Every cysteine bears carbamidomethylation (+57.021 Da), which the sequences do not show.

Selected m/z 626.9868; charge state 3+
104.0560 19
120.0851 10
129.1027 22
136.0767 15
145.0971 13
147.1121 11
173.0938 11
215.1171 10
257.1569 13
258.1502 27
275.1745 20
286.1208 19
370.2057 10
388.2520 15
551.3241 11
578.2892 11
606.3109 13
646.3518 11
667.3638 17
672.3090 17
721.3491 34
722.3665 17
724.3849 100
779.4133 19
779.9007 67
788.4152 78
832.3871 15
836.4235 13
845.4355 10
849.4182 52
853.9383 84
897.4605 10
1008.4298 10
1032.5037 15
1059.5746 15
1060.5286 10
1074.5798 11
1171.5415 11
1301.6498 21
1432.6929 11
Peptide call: ATMQNLNDRLGNYLQK
Estimated probability: 99%
PTMs: none
Chemical formula: C79H131N25O26S
Explained intensity: 57%
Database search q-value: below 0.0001
Measured neutral mass: 1877.939 Da
Annotated peaks: 147.1121 = y1 +K, 275.1745 = y2 +Q, 388.2520 = y3 +L, 551.3241 = y4 +Y, 667.3638 = y11^2, 724.3849 = y12^2 +N, 788.4152 = y13^2 +Q, 853.9383 = y14^2 +M, 173.0938 = b2 +AT, 129.1027 = y1-H2O, 779.4133 = y13-H2O^2, 779.9007 = y13-NH3^2, 845.4355 = y14-NH3^2, 286.1208 = b3-H2O, 145.0971 = a2, 136.0767 = Imm-Y

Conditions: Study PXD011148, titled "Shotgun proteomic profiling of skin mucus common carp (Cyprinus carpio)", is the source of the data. The analysed material came from Cyprinus carpio. Mucus solubilized in urea/thiourea/CHAPS lysis buffer, sonicated; 1D SDS-PAGE, silver staining, in-gel trypsin digestion; nano-LC on a 25 cm PepMap C18 column, TripleTOF 5600+ with IDA library runs and SWATH quantification. The sample: material: skin mucus; treatment: non-exposed control; group: non-exposed control. Protease used: trypsin. The instrument used was TripleTOF 5600.